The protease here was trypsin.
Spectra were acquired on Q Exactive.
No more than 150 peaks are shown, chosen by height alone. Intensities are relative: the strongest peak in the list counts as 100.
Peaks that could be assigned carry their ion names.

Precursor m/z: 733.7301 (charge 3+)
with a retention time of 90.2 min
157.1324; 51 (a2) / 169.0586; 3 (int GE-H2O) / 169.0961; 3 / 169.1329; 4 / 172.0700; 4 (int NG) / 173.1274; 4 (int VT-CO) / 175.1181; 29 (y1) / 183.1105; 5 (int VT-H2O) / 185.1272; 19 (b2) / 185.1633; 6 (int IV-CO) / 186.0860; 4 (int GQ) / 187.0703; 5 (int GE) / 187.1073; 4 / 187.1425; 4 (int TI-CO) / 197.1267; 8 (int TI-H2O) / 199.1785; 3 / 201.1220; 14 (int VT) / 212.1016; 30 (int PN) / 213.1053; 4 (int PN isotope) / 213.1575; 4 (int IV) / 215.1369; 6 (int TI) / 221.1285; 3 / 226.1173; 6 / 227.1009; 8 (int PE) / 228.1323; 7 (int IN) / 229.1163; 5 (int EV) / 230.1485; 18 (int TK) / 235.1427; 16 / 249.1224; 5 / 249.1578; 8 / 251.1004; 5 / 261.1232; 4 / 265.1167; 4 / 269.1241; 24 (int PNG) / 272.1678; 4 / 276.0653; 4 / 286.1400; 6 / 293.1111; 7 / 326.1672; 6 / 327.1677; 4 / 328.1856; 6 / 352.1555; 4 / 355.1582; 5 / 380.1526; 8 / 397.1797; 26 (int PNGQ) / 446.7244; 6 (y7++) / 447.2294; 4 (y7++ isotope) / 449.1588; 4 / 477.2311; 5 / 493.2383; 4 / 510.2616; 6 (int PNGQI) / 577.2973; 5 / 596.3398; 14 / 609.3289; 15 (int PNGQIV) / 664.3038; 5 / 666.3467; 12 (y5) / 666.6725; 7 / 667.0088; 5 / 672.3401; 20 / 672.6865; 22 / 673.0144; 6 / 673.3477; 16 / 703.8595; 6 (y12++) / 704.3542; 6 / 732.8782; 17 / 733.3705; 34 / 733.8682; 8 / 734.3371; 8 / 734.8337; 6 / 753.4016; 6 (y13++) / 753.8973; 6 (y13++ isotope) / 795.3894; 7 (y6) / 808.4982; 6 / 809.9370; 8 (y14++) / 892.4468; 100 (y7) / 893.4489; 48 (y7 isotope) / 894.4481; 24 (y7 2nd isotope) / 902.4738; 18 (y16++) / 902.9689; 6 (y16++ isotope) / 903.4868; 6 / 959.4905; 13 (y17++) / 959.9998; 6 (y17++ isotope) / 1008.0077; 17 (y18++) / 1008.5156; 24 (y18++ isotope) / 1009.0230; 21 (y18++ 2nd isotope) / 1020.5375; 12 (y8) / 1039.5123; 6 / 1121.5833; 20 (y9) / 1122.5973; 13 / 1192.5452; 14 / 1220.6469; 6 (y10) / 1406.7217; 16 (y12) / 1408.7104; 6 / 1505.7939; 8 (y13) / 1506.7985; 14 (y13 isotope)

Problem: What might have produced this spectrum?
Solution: ALPNGQIVGEVTKPETINYR
Confidence: confident, 99%

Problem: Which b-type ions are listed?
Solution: b2.

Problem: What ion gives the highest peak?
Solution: Peak m/z 892.4468 -> y7: the last 7 residues (PETINYR), charge 1+.